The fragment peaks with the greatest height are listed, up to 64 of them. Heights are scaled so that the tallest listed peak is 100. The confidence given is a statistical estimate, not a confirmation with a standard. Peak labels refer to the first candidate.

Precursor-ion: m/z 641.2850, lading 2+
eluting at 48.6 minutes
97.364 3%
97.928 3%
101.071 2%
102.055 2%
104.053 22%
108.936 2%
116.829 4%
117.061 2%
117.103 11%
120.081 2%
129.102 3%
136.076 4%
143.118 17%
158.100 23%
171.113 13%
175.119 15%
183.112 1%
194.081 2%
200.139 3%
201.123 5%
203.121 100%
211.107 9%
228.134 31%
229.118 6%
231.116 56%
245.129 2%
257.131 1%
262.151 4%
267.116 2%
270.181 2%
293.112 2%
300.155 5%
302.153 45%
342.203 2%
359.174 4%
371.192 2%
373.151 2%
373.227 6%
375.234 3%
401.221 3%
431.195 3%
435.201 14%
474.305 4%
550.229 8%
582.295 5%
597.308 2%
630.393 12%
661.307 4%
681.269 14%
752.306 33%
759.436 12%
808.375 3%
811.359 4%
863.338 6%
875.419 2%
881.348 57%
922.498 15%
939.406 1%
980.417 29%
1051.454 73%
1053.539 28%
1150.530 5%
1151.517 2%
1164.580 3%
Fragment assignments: 102.055 -> immonium E, 104.053 -> immonium M, 143.118 -> VA-28 internal, 171.113 -> VA internal, 175.119 -> y1, 201.123 -> VE-28 internal, 203.121 -> a2, 211.107 -> VE-18 internal, 229.118 -> VE internal, 231.116 -> b2, 270.181 -> VAV internal, 300.155 -> AVE internal, 302.153 -> b3, 371.192 -> AVEA internal, 373.227 -> a4, 401.221 -> b4, 431.195 -> VEAM internal, 435.201 -> y3, 550.229 -> y4, 681.269 -> y5, 752.306 -> y6, 863.338 -> y7-18, 881.348 -> y7, 980.417 -> y8, 1051.454 -> y9, 1150.530 -> y10
ID: MVAVEAMDMER (prob. 99%)
PTMs: none; Monoisotopic mass: 1280.5563 Da; Intensity explained: 72%; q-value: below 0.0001; Species: Paracoccus denitrificans; Neutral mass: 1280.555 Da; Residues the ladder does not order: M9-E10
Further peaks fit a co-eluting peptide: VQMYEGVVISR [z=2] - 228.134 -> b2, 262.151 -> y2, 359.174 -> b3, 375.234 -> y3, 474.305 -> y4, 630.393 -> y6, 759.436 -> y7, 922.498 -> y8, 1053.539 -> y9

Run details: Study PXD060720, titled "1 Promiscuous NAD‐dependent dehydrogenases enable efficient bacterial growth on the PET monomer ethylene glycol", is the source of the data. Sample origin: Paracoccus denitrificans SD1. Experimental condition: material: cells. The proteins underwent trypsin digestion. Precursors were fragmented using HCD; instrument: Orbitrap Exploris 480.